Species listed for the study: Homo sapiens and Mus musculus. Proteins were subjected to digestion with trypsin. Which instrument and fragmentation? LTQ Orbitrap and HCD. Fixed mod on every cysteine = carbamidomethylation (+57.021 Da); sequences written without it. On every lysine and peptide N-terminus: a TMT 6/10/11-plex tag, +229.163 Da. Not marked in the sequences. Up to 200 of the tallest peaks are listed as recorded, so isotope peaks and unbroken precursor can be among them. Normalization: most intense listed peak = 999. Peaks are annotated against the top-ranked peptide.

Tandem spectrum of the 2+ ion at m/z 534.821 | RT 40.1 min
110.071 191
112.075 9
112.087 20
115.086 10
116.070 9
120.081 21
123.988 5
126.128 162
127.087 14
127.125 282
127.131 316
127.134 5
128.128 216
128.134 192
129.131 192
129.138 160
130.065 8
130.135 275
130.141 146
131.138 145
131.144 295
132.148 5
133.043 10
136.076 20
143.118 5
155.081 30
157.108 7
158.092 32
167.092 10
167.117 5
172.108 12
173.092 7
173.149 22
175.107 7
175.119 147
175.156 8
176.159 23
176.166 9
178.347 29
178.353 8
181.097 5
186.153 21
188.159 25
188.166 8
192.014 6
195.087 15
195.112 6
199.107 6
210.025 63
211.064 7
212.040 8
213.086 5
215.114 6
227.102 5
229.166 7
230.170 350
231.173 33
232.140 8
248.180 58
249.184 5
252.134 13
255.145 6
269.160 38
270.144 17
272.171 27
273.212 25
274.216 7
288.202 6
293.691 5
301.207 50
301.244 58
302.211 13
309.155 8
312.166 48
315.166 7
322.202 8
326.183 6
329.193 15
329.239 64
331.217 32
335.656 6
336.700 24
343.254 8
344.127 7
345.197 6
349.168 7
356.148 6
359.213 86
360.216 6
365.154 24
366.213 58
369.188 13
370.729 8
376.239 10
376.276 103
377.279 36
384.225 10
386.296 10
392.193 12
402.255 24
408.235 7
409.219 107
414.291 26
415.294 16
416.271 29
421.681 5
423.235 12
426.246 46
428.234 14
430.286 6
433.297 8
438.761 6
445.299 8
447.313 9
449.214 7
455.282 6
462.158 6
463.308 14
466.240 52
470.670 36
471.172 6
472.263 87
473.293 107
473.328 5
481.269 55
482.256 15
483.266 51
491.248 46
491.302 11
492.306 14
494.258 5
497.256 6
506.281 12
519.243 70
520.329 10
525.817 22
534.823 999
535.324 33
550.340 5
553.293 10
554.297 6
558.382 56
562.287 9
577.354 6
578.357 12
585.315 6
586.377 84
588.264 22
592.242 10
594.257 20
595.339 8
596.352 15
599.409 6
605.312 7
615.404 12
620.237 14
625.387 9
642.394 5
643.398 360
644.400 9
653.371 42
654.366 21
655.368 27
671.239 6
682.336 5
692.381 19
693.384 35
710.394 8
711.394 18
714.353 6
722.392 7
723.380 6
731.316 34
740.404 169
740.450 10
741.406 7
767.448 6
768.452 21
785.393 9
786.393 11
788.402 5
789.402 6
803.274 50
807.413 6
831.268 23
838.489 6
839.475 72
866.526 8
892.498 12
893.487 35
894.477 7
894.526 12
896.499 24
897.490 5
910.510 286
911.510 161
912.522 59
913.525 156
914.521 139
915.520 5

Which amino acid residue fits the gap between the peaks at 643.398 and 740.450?
Subtraction gives 97.052, which matches the residue mass of proline (P) (97.053).

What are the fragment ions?
- 175.119: y1
- 232.140: y2
- 329.193: y3
- 426.246: y4
- 483.266: y5
- 596.352: y6
- 653.371: y7
- 740.404: y8
- 329.239: b1
- 416.271: b2
- 473.293: b3
- 586.377: b4
- 643.398: b5
- 740.450: b6
- 894.526: b8
- 157.108: y1-H2O
- 158.092: y1-NH3
- 215.114: y2-NH3
- 312.166: y3-NH3
- 408.235: y4-H2O
- 409.219: y4-NH3
- 466.240: y5-NH3
- 722.392: y8-H2O
- 723.380: y8-NH3
- 455.282: b3-H2O
- 625.387: b5-H2O
- 301.244: a1
- 445.299: a3
- 558.382: a4
- 615.404: a5
- 866.526: a8
- 525.817: prec-H2O^2+
- 534.823: prec^2+
- 252.134: GPP internal
- 309.155: GPPG internal
- 315.166: SGLG internal
- 112.087: R-NH3 immonium
- 230.170: intact tag
- 126.128: tag reporter
- 127.125: tag reporter
- 127.131: tag reporter
- 127.134: tag reporter
- 128.128: tag reporter
- 128.134: tag reporter
- 129.131: tag reporter
- 129.138: tag reporter
- 130.135: tag reporter
- 130.141: tag reporter
- 131.138: tag reporter
- 131.144: tag reporter
- 132.148: tag reporter 13C
- 231.173: intact tag 13C
- 535.324: prec^2+ 13C
- 644.400: b5 13C
- 741.406: y8 13C

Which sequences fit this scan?
VSGLGPPGR
Match confidence: firm, 99%

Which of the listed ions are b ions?
b1, b2, b3, b4, b5, b6 and b8.

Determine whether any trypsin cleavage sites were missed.
There are none.

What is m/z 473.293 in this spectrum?
m/z 473.293 is labelled b3, which refers to the first 3 residues (VSG), charge 1+.

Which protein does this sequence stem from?
Protein SPT2 homolog (SPTY2D1, Q68D10, Homo sapiens), residues 479 to 487.